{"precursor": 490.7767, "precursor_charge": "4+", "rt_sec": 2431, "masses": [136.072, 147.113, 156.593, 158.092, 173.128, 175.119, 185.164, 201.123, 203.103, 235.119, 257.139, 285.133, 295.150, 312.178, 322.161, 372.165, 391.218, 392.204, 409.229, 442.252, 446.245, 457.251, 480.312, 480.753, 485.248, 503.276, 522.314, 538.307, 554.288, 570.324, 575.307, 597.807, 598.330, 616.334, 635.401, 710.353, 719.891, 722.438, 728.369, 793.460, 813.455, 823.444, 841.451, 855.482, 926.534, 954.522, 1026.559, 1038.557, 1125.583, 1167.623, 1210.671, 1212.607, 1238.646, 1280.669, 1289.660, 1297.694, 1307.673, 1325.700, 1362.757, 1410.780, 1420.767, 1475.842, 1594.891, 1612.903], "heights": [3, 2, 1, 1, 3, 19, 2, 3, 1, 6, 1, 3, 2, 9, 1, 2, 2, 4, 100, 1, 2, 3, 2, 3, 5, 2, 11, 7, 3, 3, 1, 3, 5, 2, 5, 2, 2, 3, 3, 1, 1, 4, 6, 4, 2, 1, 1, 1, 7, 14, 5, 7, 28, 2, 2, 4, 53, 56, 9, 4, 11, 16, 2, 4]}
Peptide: ISFHLTRPSQASILPHR (99%)
Modifications: none; Chemical formula: C88H142N28O23; Monoisotopic mass: 1959.0803 Da; Precursor error: -1.3 ppm; Intensity explained: 84%; Backbone bonds with an ion: 13 of 16; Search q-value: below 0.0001; From protein: CENP-V/GFA domain-containing protein (SMACR_06832, A0A8S8ZPA1); Protein positions: 202-218; Taxon: Sordaria macrospora; Observed mass: 1959.078 Da; Order taken from the database: T6-R7, P8-Q10
Fragment assignments:
y3 409.229
b12 1325.700
b12-H2O 1307.673
b11 1238.646
y1 175.119
y13 1475.842
b10 1167.623
b13-H2O 1420.767
y4 522.314
y12 1362.757
y2 312.178
y14³⁺ 538.307
PH internal 235.119
a11 1210.671
b4 485.248
b5 598.330
y5 635.401
y14 1612.903
a12 1297.694
b7 855.482
y3-NH3 392.204
FH internal 285.133
y6 722.438
a2 173.128
b2 201.123
SFH internal 372.165
b13²⁺ 719.891
y2-NH3 295.150
y3-H2O 391.218
y16³⁺ 616.334
y14-H2O 1594.891
y1-NH3 158.092
FH-CO internal 257.139
b10-H2O²⁺ 575.307
y7 793.460
y2²⁺ 156.593

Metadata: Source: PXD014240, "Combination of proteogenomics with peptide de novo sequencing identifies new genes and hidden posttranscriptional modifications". Sampled organism(s): Sordaria macrospora. Experimental condition: strain: R19027 (wild type); genotype: wild type; genome: PRJNA391581; material: mycelium; time: 7 days; medium: BMM liquid medium; method: trypsin digestion, pH 8. Proteolysis was carried out with trypsin.